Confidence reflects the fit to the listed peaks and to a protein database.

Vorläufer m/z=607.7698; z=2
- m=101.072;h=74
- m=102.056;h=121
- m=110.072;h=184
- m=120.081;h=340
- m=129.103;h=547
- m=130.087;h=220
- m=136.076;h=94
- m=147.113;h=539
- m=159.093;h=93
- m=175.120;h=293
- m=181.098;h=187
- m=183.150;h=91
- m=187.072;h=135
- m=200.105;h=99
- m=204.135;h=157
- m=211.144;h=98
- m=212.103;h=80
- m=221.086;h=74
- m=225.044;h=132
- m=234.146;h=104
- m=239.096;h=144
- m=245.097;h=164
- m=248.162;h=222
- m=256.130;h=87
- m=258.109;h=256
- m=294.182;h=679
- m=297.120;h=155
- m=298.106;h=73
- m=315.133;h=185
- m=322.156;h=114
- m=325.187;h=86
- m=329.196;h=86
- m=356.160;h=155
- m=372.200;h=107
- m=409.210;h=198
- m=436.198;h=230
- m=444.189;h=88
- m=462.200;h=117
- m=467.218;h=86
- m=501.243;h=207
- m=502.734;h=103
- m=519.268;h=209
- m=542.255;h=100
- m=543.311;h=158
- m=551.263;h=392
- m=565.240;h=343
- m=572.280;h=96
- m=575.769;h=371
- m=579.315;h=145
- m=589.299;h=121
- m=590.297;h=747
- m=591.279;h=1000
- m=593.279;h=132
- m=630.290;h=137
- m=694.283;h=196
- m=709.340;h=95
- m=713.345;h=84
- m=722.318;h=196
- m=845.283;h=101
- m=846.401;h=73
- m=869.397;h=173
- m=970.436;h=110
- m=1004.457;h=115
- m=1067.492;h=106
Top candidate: M(+15.99)PTFESEETK
Match probability: 99%
Formula: C51H79N11O21S
Theoretical neutral mass: 1213.5173 Da
Mass error: +6.4 ppm
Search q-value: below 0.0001
Protein: Striatin-3 (STRN3, Q13033)
Protein positions: 148-157
Order not shown by the fragments: S6-E8
What each peak is:
- m=101.072;h=74 "unassigned"
- m=102.056;h=121 "immonium E"
- m=110.072;h=184 "unassigned"
- m=120.081;h=340 "immonium F"
- m=129.103;h=547 "y1-H2O"
- m=130.087;h=220 "y1-NH3"
- m=136.076;h=94 "unassigned"
- m=147.113;h=539 "y1"
- m=159.093;h=93 "unassigned"
- m=175.120;h=293 "unassigned"
- m=181.098;h=187 "b2-CH4SO"
- m=183.150;h=91 "unassigned"
- m=187.072;h=135 "unassigned"
- m=200.105;h=99 "unassigned"
- m=204.135;h=157 "unassigned"
- m=211.144;h=98 "unassigned"
- m=212.103;h=80 "unassigned"
- m=221.086;h=74 "unassigned"
- m=225.044;h=132 "unassigned"
- m=234.146;h=104 "unassigned"
- m=239.096;h=144 "unassigned"
- m=245.097;h=164 "b2"
- m=248.162;h=222 "y2"
- m=256.130;h=87 "unassigned"
- m=258.109;h=256 "unassigned"
- m=294.182;h=679 "unassigned"
- m=297.120;h=155 "unassigned"
- m=298.106;h=73 "unassigned"
- m=315.133;h=185 "unassigned"
- m=322.156;h=114 "unassigned"
- m=325.187;h=86 "unassigned"
- m=329.196;h=86 "unassigned"
- m=356.160;h=155 "unassigned"
- m=372.200;h=107 "unassigned"
- m=409.210;h=198 "unassigned"
- m=436.198;h=230 "unassigned"
- m=444.189;h=88 "unassigned"
- m=462.200;h=117 "unassigned"
- m=467.218;h=86 "unassigned"
- m=501.243;h=207 "unassigned"
- m=502.734;h=103 "unassigned"
- m=519.268;h=209 "unassigned"
- m=542.255;h=100 "unassigned"
- m=543.311;h=158 "unassigned"
- m=551.263;h=392 "unassigned"
- m=565.240;h=343 "unassigned"
- m=572.280;h=96 "unassigned"
- m=575.769;h=371 "precursor-CH4SO^2"
- m=579.315;h=145 "unassigned"
- m=589.299;h=121 "unassigned"
- m=590.297;h=747 "unassigned"
- m=591.279;h=1000 "unassigned"
- m=593.279;h=132 "y5"
- m=630.290;h=137 "unassigned"
- m=694.283;h=196 "unassigned"
- m=709.340;h=95 "unassigned"
- m=713.345;h=84 "unassigned"
- m=722.318;h=196 "y6"
- m=845.283;h=101 "unassigned"
- m=846.401;h=73 "unassigned"
- m=869.397;h=173 "y7"
- m=970.436;h=110 "y8"
- m=1004.457;h=115 "unassigned"
- m=1067.492;h=106 "y9"

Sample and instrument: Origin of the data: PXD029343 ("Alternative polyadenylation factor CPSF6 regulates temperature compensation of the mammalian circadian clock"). Sample: Homo sapiens. Experimental condition: strain: U-2 OS; material: cells. The peptides result from digestion with trypsin. Tandem mass spectra were obtained on Q Exactive HF by means of HCD fragmentation.